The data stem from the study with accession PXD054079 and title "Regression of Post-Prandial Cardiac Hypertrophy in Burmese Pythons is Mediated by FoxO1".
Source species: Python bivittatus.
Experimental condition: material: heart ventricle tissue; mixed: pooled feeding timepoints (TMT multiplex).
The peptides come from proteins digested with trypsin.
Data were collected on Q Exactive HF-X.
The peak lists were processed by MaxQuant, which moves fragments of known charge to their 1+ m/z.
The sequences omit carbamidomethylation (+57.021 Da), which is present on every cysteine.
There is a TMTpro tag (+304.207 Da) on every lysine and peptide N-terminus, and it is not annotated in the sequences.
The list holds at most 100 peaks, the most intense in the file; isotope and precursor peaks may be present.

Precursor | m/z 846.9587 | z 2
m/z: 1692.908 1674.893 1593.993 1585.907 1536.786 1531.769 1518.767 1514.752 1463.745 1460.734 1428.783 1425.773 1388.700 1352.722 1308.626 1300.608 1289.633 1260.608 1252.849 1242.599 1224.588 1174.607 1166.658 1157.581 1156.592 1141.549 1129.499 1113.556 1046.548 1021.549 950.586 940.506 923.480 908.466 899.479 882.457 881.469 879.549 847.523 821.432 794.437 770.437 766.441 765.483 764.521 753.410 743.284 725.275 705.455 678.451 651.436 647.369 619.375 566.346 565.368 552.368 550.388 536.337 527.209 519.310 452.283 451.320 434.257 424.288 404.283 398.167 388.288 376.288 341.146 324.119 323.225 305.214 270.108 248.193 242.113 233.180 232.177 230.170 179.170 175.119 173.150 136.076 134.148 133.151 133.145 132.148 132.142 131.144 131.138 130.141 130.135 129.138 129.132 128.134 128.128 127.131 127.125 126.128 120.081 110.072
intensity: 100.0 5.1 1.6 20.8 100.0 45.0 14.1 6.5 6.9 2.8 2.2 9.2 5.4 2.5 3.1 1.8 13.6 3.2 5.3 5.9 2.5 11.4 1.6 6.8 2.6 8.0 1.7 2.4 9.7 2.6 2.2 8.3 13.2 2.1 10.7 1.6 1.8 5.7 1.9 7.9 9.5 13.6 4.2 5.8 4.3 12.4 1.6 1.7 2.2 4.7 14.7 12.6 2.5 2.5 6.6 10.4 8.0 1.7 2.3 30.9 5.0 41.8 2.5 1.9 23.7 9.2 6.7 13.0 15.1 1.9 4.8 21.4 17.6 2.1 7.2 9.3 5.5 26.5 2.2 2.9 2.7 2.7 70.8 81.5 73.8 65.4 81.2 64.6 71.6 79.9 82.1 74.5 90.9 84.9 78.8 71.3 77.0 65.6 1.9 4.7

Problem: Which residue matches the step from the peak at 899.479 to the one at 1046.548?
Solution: The distance between the peaks is 147.069, which fits the residue mass of phenylalanine (F), 147.068.

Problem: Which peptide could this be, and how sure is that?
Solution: VDQFEW[+31.9898]TK [fairly confident]

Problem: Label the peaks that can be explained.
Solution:
1692.908	precursor
129.132	reporter ion
128.134	reporter ion
130.135	reporter ion
133.151	reporter ion
132.142	reporter ion
130.141	reporter ion
128.128	reporter ion
127.125	reporter ion
129.138	reporter ion
133.145	reporter ion
131.138	reporter ion
127.131	reporter ion
134.148	reporter ion
126.128	reporter ion
132.148	reporter ion
131.144	reporter ion
451.320	y1
519.310	b2
404.283	b1
305.214	whole tag
1289.633	y7
770.437	y3
923.480	b5
376.288	a1
647.369	b3
753.410	y3-NH3
1174.607	y6
899.479	y4
552.368	y2
1046.548	y5
794.437	b4
1141.549	b6
1157.581	y6-NH3
1242.599	b7
766.441	a4
1156.592	y6-H2O
1224.588	b7-H2O
619.375	a3
1113.556	a6
120.081	imm F
881.469	y4-H2O
882.457	y4-NH3

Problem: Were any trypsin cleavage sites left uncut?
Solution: The peptide contains none.

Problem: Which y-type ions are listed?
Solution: y1, y2, y3, y4, y5, y6 and y7.

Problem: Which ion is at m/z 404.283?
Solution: What appears at m/z 404.283 is b1, namely the first residue (V), charge 1+.